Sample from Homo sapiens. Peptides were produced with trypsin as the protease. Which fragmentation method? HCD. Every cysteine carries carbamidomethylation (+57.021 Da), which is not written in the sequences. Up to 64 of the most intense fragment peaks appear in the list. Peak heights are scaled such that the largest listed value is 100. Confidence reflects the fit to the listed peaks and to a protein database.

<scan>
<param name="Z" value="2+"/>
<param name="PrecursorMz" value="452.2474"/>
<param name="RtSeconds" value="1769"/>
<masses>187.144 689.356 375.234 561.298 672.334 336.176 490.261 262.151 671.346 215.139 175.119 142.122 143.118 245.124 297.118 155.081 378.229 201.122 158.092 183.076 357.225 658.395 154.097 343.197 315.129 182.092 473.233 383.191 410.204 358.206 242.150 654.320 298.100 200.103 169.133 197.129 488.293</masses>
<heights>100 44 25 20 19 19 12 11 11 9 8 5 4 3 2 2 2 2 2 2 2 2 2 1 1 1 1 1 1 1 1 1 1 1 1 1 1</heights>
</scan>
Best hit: TIQAN[Deamidated]LSR (99%)
Elemental formula: C37H66N12O14 | Explained intensity: 91% | Species: Homo sapiens | Precursor neutral mass: 902.480 Da | Stretches of unproven order: T1-I2
Fragment annotation:
- 175.12: y1
- 262.15: y2
- 375.23: y3
- 490.26: y4
- 561.30: y5
- 689.36: y6
- 215.14: b2
- 343.20: b3
- 158.09: y1-NH3
- 245.12: y2-NH3
- 357.23: y3-H2O
- 358.21: y3-NH3
- 473.23: y4-NH3
- 671.35: y6-H2O
- 672.33: y6-NH3
- 336.18: y6-H2O++
- 197.13: b2-H2O
- 187.14: a2
- 200.10: internal-QA
- 201.12: internal-LS
- 242.15: internal-IQ
- 315.13: internal-QAN[Deamidated]